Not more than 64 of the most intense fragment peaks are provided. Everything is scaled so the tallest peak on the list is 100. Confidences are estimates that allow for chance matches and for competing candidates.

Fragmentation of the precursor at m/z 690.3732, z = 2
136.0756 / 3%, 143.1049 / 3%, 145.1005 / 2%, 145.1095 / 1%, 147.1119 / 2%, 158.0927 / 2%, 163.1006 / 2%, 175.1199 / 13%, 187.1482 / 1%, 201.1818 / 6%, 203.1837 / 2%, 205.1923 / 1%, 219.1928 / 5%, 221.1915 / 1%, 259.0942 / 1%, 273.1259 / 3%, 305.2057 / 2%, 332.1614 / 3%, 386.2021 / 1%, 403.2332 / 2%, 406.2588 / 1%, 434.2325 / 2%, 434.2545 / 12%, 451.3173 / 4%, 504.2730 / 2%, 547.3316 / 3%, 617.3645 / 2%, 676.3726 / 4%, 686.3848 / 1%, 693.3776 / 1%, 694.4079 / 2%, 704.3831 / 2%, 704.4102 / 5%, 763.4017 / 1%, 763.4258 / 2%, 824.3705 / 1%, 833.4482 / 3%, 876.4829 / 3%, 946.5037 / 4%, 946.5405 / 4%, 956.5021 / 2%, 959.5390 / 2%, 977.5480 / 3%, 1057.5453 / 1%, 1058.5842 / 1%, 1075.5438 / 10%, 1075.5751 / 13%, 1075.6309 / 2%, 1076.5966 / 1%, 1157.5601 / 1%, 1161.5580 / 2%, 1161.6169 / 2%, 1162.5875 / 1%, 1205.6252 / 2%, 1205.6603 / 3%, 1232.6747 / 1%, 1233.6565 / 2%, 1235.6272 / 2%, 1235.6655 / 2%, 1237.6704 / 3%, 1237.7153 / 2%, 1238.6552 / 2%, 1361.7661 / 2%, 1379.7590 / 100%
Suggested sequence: [iTRAQ8plex]-ELESLTLDR (99%)
Mods: an iTRAQ 8-plex tag on the N-terminus
Chemical formula: C52[13C]7H102N15[15N]O21
Calculated mass: 1378.7611 Da
Mass error: -21.2 ppm
Explained intensity: 22%
Bonds covered: 7 of 8
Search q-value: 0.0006
Fragment ions:
158.0927 y1-NH3
175.1199 y1
386.2021 y3-NH3
403.2332 y3
406.2588 a1
434.2545 b1
504.2730 y4
547.3316 b2
617.3645 y5
676.3726 b3
686.3848 y6-H2O
704.3831 y6
763.4258 b4
833.4482 y7
876.4829 b5
946.5037 y8
959.5390 b6-H2O
977.5480 b6
1205.6603 b8

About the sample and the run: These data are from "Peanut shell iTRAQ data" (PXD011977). Species sampled: Arachis hypogaea. Sample details: run type: fraction series; material: shell; extract: high-pH reversed-phase peptide fraction; itraq channels: mixed treatment conditions. Enzyme: trypsin. Spectra from TripleTOF 5600.